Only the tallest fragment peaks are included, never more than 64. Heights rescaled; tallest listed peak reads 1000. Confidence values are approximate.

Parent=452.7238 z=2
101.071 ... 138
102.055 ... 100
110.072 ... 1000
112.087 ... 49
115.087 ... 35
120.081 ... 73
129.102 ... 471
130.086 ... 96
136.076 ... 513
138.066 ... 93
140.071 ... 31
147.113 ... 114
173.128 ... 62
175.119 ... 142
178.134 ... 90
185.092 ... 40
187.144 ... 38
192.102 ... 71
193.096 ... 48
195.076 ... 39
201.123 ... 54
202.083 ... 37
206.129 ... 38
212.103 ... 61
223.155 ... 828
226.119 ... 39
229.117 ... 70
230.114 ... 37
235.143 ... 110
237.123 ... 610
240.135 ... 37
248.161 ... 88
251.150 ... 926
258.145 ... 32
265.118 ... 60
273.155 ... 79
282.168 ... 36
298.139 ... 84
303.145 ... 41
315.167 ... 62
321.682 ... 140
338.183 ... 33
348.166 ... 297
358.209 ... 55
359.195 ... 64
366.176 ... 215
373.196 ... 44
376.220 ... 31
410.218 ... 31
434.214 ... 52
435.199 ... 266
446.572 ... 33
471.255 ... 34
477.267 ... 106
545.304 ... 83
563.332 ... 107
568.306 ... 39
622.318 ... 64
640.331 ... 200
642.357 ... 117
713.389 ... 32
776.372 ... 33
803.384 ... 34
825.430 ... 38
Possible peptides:
  TYYTQTK (confidence 99%)
Calculated monoisotopic mass: 903.4338 Da; Precursor mass error: -0.8 ppm; Explained intensity: 30%; Measured neutral mass: 903.433 Da; Stretches of unproven order: T1-Y2
Peak labels:
  101.071 imm Q
  129.102 y1-H2O
  130.086 y1-NH3
  136.076 imm Y
  147.113 y1
  237.123 a2
  248.161 y2
  265.118 b2
  358.209 y3-H2O
  359.195 y3-NH3
  376.220 y3
  477.267 y4
  622.318 y5-H2O
  640.331 y5

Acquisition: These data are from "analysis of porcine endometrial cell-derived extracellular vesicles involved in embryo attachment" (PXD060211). The sample was sourced from Sus scrofa domesticus. The study asks how hormone treatment of primary porcine endometrial cells changes the protein cargo of their secreted extracellular vesicles and their effect on embryo attachment. Vesicles from untreated cells and from cells treated with diestrus-like estradiol plus progesterone were compared by proteomics, with three biological replicates per group. Peptides were generated by digestion with trypsin. The spectra were recorded on Q Exactive.